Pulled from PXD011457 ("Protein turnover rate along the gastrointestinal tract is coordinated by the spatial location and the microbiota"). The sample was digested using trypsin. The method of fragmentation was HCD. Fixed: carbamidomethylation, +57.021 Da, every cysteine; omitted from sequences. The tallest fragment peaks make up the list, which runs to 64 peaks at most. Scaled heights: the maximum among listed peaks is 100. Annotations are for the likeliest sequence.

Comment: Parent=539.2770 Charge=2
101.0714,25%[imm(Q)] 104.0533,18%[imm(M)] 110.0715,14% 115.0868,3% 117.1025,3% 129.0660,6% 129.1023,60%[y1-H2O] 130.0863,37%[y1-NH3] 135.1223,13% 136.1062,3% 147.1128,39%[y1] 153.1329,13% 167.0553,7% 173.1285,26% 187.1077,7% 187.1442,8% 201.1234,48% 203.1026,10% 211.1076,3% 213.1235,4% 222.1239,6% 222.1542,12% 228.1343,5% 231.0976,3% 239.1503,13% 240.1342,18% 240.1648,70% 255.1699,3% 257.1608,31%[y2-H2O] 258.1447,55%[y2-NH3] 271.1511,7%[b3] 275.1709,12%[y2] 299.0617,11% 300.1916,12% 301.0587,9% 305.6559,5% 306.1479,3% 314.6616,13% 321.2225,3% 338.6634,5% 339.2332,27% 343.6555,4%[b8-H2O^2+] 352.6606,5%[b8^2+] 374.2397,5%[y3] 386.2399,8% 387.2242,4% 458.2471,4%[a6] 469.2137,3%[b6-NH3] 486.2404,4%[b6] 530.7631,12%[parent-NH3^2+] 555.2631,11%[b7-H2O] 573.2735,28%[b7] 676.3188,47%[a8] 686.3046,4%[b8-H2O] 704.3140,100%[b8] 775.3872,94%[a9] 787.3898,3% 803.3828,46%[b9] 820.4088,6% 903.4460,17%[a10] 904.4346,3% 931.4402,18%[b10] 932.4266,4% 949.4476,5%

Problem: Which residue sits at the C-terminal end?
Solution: Residue: lysine (K).

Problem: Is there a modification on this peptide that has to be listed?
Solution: Nope.

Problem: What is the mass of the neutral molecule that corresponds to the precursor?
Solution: Evaluating 2 × (m/z − 1.00728) gives 1076.539 Da.

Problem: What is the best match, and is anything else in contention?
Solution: GGRGSASMVQK
Certainty: 0.99

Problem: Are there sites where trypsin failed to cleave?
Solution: The missed-cleavage count is 1, with no cut after R3.

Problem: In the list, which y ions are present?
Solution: y1, y2 and y3.